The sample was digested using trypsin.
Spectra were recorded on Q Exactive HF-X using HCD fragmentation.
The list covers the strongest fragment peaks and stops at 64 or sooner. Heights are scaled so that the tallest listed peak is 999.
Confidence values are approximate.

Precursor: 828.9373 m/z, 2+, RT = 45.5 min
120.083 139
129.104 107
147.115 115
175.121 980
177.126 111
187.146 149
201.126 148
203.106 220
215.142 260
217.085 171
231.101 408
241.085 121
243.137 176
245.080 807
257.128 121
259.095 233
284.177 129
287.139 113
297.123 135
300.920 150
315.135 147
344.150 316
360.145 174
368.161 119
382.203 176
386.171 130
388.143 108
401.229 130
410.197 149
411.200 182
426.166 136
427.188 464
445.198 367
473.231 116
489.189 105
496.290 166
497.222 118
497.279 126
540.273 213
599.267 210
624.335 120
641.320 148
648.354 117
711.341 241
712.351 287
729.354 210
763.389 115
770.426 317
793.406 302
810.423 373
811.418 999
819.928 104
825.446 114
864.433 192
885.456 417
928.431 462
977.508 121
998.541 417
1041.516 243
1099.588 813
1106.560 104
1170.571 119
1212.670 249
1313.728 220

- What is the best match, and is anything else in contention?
  DEVTLTLDTSGAGLHK (confidence 0.99)

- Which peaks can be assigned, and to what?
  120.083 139 n/a
129.104 107 y1-H2O
147.115 115 y1
175.121 980 n/a
177.126 111 n/a
187.146 149 n/a
201.126 148 n/a
203.106 220 n/a
215.142 260 n/a
217.085 171 a2
231.101 408 n/a
241.085 121 n/a
243.137 176 n/a
245.080 807 b2
257.128 121 n/a
259.095 233 n/a
284.177 129 y2
287.139 113 n/a
297.123 135 n/a
300.920 150 n/a
315.135 147 n/a
344.150 316 b3
360.145 174 n/a
368.161 119 n/a
382.203 176 n/a
386.171 130 n/a
388.143 108 n/a
401.229 130 n/a
410.197 149 n/a
411.200 182 n/a
426.166 136 n/a
427.188 464 b4-H2O
445.198 367 b4
473.231 116 n/a
489.189 105 n/a
496.290 166 n/a
497.222 118 n/a
497.279 126 n/a
540.273 213 b5-H2O
599.267 210 n/a
624.335 120 n/a
641.320 148 b6-H2O
648.354 117 y13-H2O(2+)
711.341 241 n/a
712.351 287 n/a
729.354 210 n/a
763.389 115 n/a
770.426 317 y8
793.406 302 n/a
810.423 373 n/a
811.418 999 n/a
819.928 104 prec-H2O(2+)
825.446 114 n/a
864.433 192 n/a
885.456 417 y9
928.431 462 n/a
977.508 121 n/a
998.541 417 y10
1041.516 243 n/a
1099.588 813 y11
1106.560 104 n/a
1170.571 119 n/a
1212.670 249 y12
1313.728 220 y13
Probable co-eluting peptide: TEEEELTDIYNM(ox)R, 2+, precursor 829.88. Ions: y1 = 175.121 | b2 = 231.101 | b3 = 360.145 | b4 = 489.189 | y4 = 599.267 | y5 = 712.351 | y7 = 928.431 | y8 = 1041.516 | y9 = 1170.571